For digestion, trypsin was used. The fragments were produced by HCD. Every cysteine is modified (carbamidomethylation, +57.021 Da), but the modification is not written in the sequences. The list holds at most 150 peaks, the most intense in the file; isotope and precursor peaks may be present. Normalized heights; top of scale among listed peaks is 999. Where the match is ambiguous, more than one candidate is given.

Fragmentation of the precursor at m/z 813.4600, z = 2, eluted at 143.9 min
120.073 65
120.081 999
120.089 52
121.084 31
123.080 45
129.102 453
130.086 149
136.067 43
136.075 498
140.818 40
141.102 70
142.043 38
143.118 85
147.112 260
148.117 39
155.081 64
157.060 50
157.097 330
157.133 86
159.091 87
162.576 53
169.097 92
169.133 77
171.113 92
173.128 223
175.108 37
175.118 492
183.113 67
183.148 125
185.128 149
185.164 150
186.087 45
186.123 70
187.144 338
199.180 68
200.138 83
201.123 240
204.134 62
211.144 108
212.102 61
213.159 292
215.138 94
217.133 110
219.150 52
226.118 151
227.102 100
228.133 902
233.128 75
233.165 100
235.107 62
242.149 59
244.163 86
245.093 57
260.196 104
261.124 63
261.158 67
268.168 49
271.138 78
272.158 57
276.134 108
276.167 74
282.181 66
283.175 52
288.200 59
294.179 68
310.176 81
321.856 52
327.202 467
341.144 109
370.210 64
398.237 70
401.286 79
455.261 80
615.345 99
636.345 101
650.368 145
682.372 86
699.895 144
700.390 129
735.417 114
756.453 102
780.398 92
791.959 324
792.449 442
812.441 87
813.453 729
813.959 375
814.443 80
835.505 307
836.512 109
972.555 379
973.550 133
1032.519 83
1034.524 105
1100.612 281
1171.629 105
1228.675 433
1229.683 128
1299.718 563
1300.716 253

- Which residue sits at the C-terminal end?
  R, arginine.

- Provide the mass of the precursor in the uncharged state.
  The value is 1624.905 Da, the product of (m/z − 1.00728) and 2.

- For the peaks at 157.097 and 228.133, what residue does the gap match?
  The peaks are 71.036 apart, matching alanine (A) with residue mass 71.037.

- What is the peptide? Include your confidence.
  (carb)-IAVAGAQHYLSAILR (99%)

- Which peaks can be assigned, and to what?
  a1+	129.102
imm. Y	136.075
int. AV-CO	143.118
b1+	157.097
int. AI-CO	157.133
int. AV	171.113
int. LS-CO	173.128
y1+	175.118
int. LS-H2O	183.113
int. AI	185.128
a2+	200.138
int. LS	201.123
b2+	228.133
int. AVA	242.149
int. LSA	272.158
y2+	288.200
b3+	327.202
b4+	398.237
y3+	401.286
b5+	455.261
b7-H2O+	636.345
y12++	650.368
y13++	699.895
y13++ M+1	700.390
y14++	735.417
precursor++	813.453
precursor++ M+1	813.959
y7+	835.505
y7+ M+1	836.512
y8+	972.555
y8+ M+1	973.550
y9+	1100.612
y11+	1228.675
y11+ M+1	1229.683
y12+	1299.718
y12+ M+1	1300.716

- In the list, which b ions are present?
  b1, b2, b3, b4 and b5.

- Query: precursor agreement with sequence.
  m/z calculated: 813.4597. Resulting error: +0.3 ppm.

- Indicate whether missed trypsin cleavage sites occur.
  No missed sites.